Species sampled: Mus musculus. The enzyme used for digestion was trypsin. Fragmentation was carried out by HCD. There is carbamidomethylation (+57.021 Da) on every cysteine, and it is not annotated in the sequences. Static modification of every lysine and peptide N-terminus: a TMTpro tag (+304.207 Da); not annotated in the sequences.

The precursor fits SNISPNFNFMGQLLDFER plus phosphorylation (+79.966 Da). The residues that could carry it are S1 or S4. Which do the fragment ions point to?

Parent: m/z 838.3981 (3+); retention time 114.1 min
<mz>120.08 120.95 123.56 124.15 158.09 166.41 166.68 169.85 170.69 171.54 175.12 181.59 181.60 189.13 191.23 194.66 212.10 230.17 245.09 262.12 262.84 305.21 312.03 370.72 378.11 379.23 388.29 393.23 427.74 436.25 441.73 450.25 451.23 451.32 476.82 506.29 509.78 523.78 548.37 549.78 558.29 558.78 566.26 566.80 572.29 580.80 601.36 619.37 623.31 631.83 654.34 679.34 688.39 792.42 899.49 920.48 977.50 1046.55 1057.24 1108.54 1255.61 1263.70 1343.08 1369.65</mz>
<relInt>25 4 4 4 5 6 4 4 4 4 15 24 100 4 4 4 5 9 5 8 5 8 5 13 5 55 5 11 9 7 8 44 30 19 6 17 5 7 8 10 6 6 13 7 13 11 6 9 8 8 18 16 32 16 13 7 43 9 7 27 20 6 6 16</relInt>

The modification is on S4: SNIS(+79.97)PNFNFMGQLLDFER. ion(s): b2 at 506.29 and b3 at 619.37 | fits: S4 | does not fit: S1.

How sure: 99%
Fragment ions: y8 977.50, b4-98 688.39, y3 451.23, y9 1108.54, immonium F 120.08, y10 1255.61, b2 506.29, y6 792.42, y11 1369.65, y5 679.34, y1 175.12, y4 566.26, b6-98 899.49, b3 619.37, b7-98 1046.55, cleaved tag 305.21, y7 920.48, b3-18 601.36, y1-17 158.09